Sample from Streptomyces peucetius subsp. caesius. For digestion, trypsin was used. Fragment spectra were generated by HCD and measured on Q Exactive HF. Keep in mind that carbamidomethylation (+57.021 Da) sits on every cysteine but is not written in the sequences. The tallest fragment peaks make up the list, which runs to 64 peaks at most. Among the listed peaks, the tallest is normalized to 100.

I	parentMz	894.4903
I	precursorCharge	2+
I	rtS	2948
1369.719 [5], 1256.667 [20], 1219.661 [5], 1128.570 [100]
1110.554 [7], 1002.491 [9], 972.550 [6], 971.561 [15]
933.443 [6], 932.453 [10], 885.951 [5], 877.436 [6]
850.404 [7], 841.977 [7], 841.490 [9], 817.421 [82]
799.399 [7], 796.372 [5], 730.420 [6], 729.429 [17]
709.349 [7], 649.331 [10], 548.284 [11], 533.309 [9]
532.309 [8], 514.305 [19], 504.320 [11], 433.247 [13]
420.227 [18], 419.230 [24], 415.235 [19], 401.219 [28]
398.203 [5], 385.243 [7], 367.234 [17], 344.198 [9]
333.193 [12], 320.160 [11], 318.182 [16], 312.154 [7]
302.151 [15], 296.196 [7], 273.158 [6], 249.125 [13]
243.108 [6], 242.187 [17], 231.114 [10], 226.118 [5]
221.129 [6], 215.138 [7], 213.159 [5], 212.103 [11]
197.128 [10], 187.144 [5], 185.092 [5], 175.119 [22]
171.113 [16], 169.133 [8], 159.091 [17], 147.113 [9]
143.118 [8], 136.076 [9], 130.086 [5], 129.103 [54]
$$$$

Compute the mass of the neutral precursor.
Take the m/z, subtract 1.00728, multiply what remains by 2, and you get 1786.966 Da.

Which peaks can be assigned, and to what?
147.113 (y1 +K), 333.193 (y2 +W), 420.227 (y3 +S), 548.284 (y5 +GA), 649.331 (y6 +T), 817.421 (y8 +PA), 932.453 (y9 +D), 1128.570 (y11 +PV), 1256.667 (y12 +K), 171.113 (b2 +VA), 318.182 (b3 +F), 419.230 (b4 +T), 532.309 (b5 +L), 971.561 (b9), 129.103 (y1-18), 130.086 (y1-17), 1110.554 (y11-18), 401.219 (b4-18), 514.305 (b5-18), 143.118 (a2), 504.320 (a5), 169.133 (internal PV-28), 187.144 (internal TL-28), 197.128 (internal PV), 215.138 (internal TL), 221.129 (internal FT-28), 231.114 (internal FT-18), 242.187 (internal LK), 249.125 (internal FT), 302.151 (internal AFT-18), 312.154 (internal PVD), 320.160 (internal AFT), 398.203 (internal PATGA), 433.247 (internal AFTL), 159.091 (immonium W)

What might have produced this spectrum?
VAFTLKPVDPATGASWK (confidence 99%)

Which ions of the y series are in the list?
y1, y2, y3, y5, y6, y8, y9, y11 and y12.

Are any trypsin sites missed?
None.